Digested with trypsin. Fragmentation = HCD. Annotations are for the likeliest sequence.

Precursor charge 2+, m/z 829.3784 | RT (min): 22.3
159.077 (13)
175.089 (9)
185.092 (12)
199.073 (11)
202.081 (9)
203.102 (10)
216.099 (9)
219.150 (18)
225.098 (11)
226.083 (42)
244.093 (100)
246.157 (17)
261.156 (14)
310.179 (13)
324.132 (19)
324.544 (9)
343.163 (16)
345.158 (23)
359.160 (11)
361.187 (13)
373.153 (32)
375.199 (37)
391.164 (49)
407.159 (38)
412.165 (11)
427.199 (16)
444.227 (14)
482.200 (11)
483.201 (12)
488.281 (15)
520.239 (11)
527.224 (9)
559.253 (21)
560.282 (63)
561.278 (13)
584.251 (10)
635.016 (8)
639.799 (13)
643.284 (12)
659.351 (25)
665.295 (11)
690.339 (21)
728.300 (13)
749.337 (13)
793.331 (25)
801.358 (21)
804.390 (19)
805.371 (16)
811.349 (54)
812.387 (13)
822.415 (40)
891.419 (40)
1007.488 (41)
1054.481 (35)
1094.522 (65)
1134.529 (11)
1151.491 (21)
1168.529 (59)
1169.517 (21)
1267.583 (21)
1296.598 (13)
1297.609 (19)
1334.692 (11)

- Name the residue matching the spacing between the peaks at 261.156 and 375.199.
  Difference 114.043, in line with asparagine (N) (residue mass 114.043).

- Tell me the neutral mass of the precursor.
  1656.742 Da = 2 × (m/z − 1.00728).

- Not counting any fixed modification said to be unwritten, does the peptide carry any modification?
  No, none to report.

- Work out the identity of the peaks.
  a2 216.099
b2-H2O 226.083
b2 244.093
y2 261.156
internal DIN 343.163
internal NFV 361.187
b3-H2O 373.153
y3 375.199
b3 391.164
y4 488.281
y6 690.339
b6-H2O 749.337
y7 804.390
y8 891.419
y9 1054.481
y10-NH3 1151.491
y10 1168.529
y11 1267.583

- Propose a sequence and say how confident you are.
  ENFVNYSNSDINNK
Posterior probability: 99%
Other possibilities: -